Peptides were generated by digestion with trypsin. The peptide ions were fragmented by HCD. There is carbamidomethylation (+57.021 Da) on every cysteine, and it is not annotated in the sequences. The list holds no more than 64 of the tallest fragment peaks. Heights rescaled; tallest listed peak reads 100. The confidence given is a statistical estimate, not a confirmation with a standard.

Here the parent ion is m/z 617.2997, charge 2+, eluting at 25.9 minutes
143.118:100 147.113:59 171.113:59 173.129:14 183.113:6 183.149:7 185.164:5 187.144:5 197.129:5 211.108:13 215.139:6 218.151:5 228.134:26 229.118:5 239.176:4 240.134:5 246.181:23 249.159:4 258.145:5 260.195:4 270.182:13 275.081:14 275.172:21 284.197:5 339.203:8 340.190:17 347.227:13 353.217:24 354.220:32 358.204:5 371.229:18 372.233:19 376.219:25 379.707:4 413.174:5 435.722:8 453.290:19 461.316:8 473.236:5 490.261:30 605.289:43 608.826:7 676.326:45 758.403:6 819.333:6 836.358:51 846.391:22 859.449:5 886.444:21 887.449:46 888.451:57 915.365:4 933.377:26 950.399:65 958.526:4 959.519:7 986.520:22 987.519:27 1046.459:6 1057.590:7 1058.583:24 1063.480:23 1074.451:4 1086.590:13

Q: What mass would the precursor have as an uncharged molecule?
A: The calculation (m/z − 1.00728) × 2 returns 1232.585 Da.

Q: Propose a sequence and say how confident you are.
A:
  AVINCADNTGAK	almost certain

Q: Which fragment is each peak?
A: a2 at 143.118; y1 at 147.113; b2 at 171.113; y2 at 218.151; internal IN at 228.134; y3-NH3 at 258.145; internal NC at 275.081; y3 at 275.172; b3 at 284.197; y4-H2O at 358.204; y4 at 376.219; y5-NH3 at 473.236; y5 at 490.261; y6 at 605.289; y7 at 676.326; y8-NH3 at 819.333; y8 at 836.358; y9-NH3 at 933.377; y9 at 950.399; y10-NH3 at 1046.459; y10 at 1063.480